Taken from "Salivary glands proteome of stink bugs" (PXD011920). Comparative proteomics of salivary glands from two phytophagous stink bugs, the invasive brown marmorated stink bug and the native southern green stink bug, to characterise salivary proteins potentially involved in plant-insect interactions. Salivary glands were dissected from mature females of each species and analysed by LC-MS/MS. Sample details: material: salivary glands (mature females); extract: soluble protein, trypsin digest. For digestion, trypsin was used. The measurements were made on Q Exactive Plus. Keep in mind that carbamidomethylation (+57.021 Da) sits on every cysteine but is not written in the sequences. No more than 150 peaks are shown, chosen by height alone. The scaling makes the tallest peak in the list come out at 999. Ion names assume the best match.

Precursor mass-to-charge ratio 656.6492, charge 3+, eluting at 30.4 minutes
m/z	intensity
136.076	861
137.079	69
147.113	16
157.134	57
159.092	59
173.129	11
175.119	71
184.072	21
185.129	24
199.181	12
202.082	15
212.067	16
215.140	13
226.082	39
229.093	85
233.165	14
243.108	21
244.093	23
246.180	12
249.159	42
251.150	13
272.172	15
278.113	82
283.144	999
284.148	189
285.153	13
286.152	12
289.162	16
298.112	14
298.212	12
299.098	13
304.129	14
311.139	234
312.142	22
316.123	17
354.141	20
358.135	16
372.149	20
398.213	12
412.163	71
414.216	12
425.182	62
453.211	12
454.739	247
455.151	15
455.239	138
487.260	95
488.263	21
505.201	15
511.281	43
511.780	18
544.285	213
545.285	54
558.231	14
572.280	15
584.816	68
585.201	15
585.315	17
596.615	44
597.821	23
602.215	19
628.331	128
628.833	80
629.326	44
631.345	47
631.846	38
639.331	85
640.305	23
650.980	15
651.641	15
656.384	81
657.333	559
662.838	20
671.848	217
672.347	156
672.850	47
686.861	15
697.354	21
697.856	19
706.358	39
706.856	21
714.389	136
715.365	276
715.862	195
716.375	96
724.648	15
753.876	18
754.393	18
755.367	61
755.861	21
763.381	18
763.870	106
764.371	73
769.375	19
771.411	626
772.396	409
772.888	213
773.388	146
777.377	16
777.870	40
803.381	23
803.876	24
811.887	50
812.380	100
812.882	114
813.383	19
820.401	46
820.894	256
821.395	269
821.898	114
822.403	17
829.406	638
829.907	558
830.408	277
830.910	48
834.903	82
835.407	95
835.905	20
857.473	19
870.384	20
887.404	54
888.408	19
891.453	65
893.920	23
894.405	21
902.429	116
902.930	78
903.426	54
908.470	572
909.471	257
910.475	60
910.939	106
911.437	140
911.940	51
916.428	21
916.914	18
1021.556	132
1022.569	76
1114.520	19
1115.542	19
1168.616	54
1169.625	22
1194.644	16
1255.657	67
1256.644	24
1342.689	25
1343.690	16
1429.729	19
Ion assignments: 175.119 y1, 289.162 y2, 487.260 y4, 544.285 y5, 714.389 y7, 771.411 y8, 908.470 y9, 454.739 y9^2, 1021.556 y10, 511.281 y10^2, 1168.616 y11, 584.816 y11^2, 1255.657 y12, 628.331 y12^2, 1342.689 y13, 671.848 y13^2, 1429.729 y14, 715.365 y14^2, 829.406 y16^2, 910.939 y17^2, 311.139 b2, 425.182 b3, 662.838 y13-18^2, 706.358 y14-18^2, 763.381 y15-18^2, 763.870 y15-17^2, 820.401 y16-18^2, 820.894 y16-17^2, 902.429 y17-17^2, 283.144 a2, 650.980 precursor-17^3, 184.072 internal NS-18, 202.082 internal NS, 229.093 internal NN, 251.150 internal IH, 278.113 internal YN, 455.239 internal FIHG, 136.076 Y immonium, 137.079 Y immonium M+1, 284.148 a2 M+1, 285.153 a2 M+2, 312.142 b2 M+1, 488.263 y4 M+1, 511.780 y10^2 M+1, 545.285 y5 M+1, 585.315 y11^2 M+1, 628.833 y12^2 M+1, 672.347 y13^2 M+1, 672.850 y13^2 M+2, 706.856 y14-18^2 M+1, 715.862 y14^2 M+1, 764.371 y15-17^2 M+1, 821.395 y16-17^2 M+1, 821.898 y16-17^2 M+2, 822.403 y16-17^2 M+3, 829.907 y16^2 M+1, 830.408 y16^2 M+2, 830.910 y16^2 M+3, 902.930 y17-17^2 M+1, 903.426 y17-17^2 M+2, 909.471 y9 M+1, 910.475 y9 M+2, 911.437 y17^2 M+1, 911.940 y17^2 M+2, 1169.625 y11 M+1, 1343.690 y13 M+1
Best candidate: FYNNSSSFIHGGLGPTNR - 99%
Elemental formula: C87H126N26O27 | Calculated mass: 1966.9286 Da | Error: -1.4 ppm | Matched intensity: 72% | Measured neutral mass: 1966.926 Da